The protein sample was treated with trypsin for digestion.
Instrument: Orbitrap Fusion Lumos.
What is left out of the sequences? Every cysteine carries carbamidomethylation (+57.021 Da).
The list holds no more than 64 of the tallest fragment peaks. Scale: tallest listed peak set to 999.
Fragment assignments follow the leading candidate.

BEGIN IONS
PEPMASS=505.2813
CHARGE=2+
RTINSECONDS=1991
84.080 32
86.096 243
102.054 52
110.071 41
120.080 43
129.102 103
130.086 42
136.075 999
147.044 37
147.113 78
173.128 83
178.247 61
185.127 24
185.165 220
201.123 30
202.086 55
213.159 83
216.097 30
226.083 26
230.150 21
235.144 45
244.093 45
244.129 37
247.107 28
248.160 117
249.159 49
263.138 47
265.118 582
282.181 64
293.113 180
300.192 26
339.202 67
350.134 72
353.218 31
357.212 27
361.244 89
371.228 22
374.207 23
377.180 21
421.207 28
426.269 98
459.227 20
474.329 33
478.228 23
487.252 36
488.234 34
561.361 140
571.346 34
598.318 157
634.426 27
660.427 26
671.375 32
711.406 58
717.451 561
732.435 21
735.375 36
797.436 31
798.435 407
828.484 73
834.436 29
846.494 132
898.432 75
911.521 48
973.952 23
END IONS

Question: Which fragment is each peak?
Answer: Y immonium at 136.075, a2 at 265.118, y7 at 717.451, L/I immonium at 86.096, b2 at 293.113, y5 at 561.361, y8 at 846.494, y2 at 248.160, y1-H2O at 129.102, y3 at 361.244, int SL-CO at 173.128, y1 at 147.113, y8-H2O at 828.484, b3 at 350.134, int VSL-H2O at 282.181, E immonium at 102.054, y1-NH3 at 130.086, int GVS at 244.129, y4 at 474.329, K-NH3 immonium at 84.080, int SL at 201.123, int GVSL at 357.212, y6 at 660.427, int VSL at 300.192, y2-H2O at 230.150

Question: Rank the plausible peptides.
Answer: YEGVSLLTK, confident, 99%